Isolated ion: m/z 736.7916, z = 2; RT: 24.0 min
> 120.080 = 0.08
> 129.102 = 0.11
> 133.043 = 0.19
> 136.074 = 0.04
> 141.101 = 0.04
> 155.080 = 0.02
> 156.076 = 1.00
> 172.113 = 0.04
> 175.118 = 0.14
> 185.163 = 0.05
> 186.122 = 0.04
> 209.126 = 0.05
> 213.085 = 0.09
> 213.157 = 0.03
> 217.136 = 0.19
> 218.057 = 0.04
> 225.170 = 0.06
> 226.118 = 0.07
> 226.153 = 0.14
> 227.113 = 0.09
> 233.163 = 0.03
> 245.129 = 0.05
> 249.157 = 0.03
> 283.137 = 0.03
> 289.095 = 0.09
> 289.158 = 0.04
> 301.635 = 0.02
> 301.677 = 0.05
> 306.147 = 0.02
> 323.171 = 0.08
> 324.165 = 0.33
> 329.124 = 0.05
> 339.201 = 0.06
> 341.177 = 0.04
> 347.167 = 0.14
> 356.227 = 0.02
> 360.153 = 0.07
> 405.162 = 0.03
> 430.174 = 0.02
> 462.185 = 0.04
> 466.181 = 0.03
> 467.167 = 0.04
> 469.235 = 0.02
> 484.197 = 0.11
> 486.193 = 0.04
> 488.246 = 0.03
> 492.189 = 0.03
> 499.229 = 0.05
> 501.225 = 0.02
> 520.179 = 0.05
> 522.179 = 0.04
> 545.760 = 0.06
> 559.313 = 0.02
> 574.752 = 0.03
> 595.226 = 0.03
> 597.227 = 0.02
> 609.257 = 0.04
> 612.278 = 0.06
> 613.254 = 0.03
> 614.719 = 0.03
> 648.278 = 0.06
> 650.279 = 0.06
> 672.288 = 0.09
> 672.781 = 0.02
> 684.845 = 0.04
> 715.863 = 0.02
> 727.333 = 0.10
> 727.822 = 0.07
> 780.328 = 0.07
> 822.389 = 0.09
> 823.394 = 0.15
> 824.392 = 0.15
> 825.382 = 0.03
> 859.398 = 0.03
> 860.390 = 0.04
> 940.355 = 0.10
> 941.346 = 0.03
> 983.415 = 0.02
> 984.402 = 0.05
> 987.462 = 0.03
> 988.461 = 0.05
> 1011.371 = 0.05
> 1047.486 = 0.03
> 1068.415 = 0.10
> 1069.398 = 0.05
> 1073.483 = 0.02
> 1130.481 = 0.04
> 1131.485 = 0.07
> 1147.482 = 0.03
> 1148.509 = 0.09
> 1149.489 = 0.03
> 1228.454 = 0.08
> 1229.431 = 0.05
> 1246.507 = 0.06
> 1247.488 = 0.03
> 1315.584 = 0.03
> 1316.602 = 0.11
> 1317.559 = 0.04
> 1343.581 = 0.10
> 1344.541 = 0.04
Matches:
#1 MLC[Carbamidomethyl]GAC[Carbamidomethyl]GNFDGDR, 0.99
Calculated mass: 1471.5643 Da
Mass error: +3.0 ppm
Backbone bonds with an ion: 9 of 12
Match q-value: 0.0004
From protein: Mucin-2 (Fcgbpl1, E9PVG8)
Protein's organism: Mus musculus
Cleavage: one end was not made by the enzyme
Ion assignments: imm F (120.080); imm C(cam) (133.043); y(1) (175.118); a(2) (217.136); b(2) (245.129); y(3) (347.167); b(3) (405.162); b(4) (462.185); y(5) (609.257); y(11)^2 (614.719); y(7) (780.328); y(8) (940.355); b(9) (1011.371); y(10) (1068.415); y(11) (1228.454)

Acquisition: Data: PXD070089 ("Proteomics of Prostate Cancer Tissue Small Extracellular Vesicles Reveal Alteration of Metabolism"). Origin (species): Mus musculus. The study compares the proteome of small extracellular vesicles isolated from orthotopic prostate tumours in nude mice with those from normal prostate tissue, to find metabolic changes linked to prostate cancer. Tumours came from implanted luciferase-labelled prostate cancer cells, and tissues were harvested after four weeks. Sample conditions: material: prostate tissue small extracellular vesicles; extract: ultracentrifugation with iodixanol density cushion. The peptides result from digestion with trypsin. Precursors were fragmented using HCD; instrument: Q Exactive HF.